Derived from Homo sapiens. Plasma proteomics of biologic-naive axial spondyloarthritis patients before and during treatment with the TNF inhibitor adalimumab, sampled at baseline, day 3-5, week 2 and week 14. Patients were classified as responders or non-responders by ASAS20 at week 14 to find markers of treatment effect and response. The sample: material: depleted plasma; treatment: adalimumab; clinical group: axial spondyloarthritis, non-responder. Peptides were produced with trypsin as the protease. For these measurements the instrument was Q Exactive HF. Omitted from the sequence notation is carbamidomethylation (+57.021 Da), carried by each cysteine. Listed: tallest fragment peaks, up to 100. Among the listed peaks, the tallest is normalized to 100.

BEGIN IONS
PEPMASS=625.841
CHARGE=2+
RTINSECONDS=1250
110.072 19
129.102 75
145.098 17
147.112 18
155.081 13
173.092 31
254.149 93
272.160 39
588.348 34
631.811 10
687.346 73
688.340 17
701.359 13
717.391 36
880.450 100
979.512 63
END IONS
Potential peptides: {"ATVVYQ[+0.9840]GERVK": "99%"}
Calculated mass: 1249.6667 Da; Matched intensity: 80%; Backbone bonds with an ion: 6 of 10; Protein: Beta-2-glycoprotein 1 (APOH, P02749); Protein positions: 271-281; Species: Homo sapiens; Order taken from the database: A1-T2, G7-V10
Interpreted peaks:
m/z 129.102: y1-H2O
m/z 145.098: a2
m/z 147.112: y1
m/z 155.081: b2-H2O
m/z 173.092: b2
m/z 254.149: b3-H2O
m/z 272.160: b3
m/z 588.348: y5
m/z 717.391: y6
m/z 880.450: y7
m/z 979.512: y8